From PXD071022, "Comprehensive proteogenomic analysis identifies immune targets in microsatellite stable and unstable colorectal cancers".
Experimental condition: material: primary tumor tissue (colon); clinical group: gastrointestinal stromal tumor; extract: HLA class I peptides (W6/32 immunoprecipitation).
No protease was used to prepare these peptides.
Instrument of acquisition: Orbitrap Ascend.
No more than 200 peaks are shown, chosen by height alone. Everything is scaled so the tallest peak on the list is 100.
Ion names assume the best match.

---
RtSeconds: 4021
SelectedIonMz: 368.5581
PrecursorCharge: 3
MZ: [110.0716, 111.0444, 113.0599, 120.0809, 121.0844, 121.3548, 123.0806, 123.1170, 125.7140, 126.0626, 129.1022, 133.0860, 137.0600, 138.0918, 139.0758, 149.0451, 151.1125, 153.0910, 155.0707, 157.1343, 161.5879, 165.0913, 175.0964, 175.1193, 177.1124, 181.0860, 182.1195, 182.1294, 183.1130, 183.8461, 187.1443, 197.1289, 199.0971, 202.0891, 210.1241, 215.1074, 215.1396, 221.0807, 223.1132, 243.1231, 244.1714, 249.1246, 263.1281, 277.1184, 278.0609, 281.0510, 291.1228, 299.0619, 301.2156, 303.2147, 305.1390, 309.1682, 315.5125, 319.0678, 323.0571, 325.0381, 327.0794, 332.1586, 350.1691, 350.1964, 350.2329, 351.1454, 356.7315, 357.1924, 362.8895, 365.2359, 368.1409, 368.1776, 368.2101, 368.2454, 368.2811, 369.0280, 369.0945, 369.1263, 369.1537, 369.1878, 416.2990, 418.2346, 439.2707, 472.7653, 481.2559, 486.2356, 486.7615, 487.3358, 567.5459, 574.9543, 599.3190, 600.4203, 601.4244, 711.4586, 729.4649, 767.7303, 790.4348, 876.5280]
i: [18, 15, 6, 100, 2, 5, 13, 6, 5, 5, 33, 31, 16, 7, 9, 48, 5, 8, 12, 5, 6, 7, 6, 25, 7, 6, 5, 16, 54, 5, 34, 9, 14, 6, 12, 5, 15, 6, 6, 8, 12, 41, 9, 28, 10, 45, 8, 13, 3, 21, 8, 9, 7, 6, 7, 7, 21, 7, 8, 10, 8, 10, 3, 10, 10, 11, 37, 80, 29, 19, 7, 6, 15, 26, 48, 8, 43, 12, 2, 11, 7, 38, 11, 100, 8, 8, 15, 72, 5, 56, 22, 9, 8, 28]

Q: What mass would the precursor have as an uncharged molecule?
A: (m/z − 1.00728) × 3 = 1102.652 Da.

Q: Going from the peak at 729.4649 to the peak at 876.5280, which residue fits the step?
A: Measured gap 147.0631 versus residue mass 147.0684: a match to phenylalanine (F).

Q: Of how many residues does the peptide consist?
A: Number of residues: 9.

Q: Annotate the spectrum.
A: 175.12 y1, 303.21 y2, 416.30 y3, 487.34 y4, 244.17 y4^2, 600.42 y5, 729.46 y6, 365.24 y6^2, 876.53 y7, 711.46 y6-H2O, 210.12 b2-H2O, 357.19 b3-H2O, 486.24 b4-H2O, 599.32 b5-H2O, 249.12 internal-FE-CO, 277.12 internal-FE, 120.08 imm(F), 121.08 imm(F) M+1, 601.42 y5 M+1

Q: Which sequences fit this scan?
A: {"QVFEIALKR": "almost certain, 99%"}

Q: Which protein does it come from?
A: Double-stranded RNA-binding protein Staufen homolog 1 (STAU1, O95793), residues 188 to 196.

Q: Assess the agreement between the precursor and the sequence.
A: Using the theoretical m/z of 368.5572, one obtains an error of +2.3 ppm.

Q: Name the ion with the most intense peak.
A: m/z: 120.0809 | Ion: imm(F) | Description: the immonium ion of phenylalanine

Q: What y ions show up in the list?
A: y1, y2, y3, y4, y5, y6 and y7.